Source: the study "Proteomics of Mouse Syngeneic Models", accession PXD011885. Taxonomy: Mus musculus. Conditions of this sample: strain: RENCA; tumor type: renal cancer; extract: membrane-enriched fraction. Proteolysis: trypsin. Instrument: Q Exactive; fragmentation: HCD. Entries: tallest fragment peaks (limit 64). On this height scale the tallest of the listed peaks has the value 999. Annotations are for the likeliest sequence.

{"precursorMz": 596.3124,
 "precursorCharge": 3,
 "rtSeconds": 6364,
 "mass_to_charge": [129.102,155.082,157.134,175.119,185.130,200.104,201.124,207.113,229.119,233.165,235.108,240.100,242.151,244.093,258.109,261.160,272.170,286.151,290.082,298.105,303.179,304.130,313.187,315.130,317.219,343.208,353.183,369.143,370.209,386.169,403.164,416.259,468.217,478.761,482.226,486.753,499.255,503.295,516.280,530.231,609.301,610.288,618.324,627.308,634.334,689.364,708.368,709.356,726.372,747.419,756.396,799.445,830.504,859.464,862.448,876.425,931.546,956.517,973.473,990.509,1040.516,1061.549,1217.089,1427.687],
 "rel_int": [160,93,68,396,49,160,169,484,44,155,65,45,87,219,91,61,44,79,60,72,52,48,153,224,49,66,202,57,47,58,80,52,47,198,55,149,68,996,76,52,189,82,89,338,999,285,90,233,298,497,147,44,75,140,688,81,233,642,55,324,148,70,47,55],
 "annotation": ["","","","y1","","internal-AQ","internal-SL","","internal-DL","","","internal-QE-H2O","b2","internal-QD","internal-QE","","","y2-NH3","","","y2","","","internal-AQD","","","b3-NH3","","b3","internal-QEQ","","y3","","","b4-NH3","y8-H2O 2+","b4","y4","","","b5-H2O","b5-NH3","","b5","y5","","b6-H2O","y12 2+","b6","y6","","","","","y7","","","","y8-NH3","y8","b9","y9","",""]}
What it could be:
- QLQEQVAQDLMSLQR [99%]
Chemical formula: C74H127N23O26S
Monoisotopic mass: 1785.9043 Da
Explained intensity: 64%
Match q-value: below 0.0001
Protein match: Nesprin-2 (Syne2, Q6ZWQ0)
Position in protein: 6740-6754
Order not shown by the fragments: Q1-L2